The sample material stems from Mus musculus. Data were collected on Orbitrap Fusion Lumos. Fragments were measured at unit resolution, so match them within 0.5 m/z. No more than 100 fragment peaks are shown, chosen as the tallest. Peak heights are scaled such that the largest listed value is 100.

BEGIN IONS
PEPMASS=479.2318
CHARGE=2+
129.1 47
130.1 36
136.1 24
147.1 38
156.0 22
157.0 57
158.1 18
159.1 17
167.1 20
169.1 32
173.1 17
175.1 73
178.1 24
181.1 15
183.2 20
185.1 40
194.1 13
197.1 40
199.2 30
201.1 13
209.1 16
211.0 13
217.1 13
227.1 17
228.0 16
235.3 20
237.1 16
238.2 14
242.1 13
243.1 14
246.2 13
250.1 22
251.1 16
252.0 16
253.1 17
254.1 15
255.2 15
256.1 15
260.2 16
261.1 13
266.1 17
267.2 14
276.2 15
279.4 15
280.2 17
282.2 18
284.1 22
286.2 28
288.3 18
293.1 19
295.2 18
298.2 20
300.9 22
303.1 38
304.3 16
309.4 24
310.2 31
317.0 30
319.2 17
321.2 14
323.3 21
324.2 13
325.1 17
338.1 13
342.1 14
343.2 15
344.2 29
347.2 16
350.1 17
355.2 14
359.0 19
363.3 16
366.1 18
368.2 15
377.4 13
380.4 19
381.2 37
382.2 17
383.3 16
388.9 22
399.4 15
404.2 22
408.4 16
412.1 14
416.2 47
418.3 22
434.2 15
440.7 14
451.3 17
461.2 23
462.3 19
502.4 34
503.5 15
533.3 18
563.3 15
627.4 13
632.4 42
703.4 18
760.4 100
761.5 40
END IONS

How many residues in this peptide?
Its length is 8 residues.

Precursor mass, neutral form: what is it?
956.449 Da, calculated as (m/z − 1.00728) × 2.

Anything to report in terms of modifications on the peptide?
Yes. On the peptide: phosphorylation on S4.

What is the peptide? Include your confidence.
VGAS[Phospho]FLQR
Estimated confidence: confident, 99%

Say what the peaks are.
129.1 (a2); 157.0 (b2); 175.1 (y1); 303.1 (y2); 416.2 (y3); 563.3 (y4); 632.4 (y5-H3PO4); 703.4 (y6-H3PO4); 760.4 (y7-H3PO4); 761.5 (y7-H3PO4 isotope)

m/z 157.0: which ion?
m/z 157.0 is identified as b2, representing the first 2 residues (VG), charge 1+.

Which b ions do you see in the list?
b2.

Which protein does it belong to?
Aspartate aminotransferase, mitochondrial (Got2, P05202), residues 140 to 147.